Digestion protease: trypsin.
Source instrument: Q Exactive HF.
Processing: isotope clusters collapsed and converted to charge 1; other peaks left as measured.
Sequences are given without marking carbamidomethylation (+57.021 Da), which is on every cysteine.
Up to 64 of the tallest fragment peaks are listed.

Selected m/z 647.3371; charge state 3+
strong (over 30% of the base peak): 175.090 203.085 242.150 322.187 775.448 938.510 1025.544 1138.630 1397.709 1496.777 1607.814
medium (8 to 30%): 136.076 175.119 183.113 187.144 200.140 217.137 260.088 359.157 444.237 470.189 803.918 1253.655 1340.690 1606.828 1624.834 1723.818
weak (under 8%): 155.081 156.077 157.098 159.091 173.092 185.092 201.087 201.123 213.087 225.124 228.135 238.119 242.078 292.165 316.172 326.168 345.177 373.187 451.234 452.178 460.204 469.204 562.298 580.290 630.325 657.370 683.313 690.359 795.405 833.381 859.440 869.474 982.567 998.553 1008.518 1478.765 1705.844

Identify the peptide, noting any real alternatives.
AMIQVGSDISYKPVEFR
Conf.: confident, 99%

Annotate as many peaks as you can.
136.076 [immonium Y]; 157.098 [internal VG]; 175.090 [a2]; 175.119 [y1]; 183.113 [internal IS-H2O]; 200.140 [internal QV-CO]; 201.123 [internal IS]; 203.085 [b2]; 228.135 [internal QV]; 242.078 [internal GSD-H2O]; 242.150 [internal IQ]; 260.088 [internal GSD]; 292.165 [internal YK]; 316.172 [b3]; 322.187 [y2]; 359.157 [internal VGSD]; 451.234 [y3]; 630.325 [y5-NH3]; 690.359 [y12-H2O²⁺]; 775.448 [y6]; 803.918 [y14-H2O²⁺]; 938.510 [y7]; 1008.518 [y8-NH3]; 1025.544 [y8]; 1138.630 [y9]; 1253.655 [y10]; 1340.690 [y11]; 1397.709 [y12]; 1478.765 [y13-H2O]; 1496.777 [y13]; 1606.828 [y14-H2O]; 1607.814 [y14-NH3]; 1624.834 [y14]

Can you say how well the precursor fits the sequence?
The deviation from the calculated m/z of 647.3364 is +1.1 ppm.

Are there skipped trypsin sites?
No missed sites.

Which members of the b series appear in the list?
b2 and b3.

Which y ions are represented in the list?
y1, y2, y3, y6, y7, y8, y9, y10, y11, y12, y13 and y14.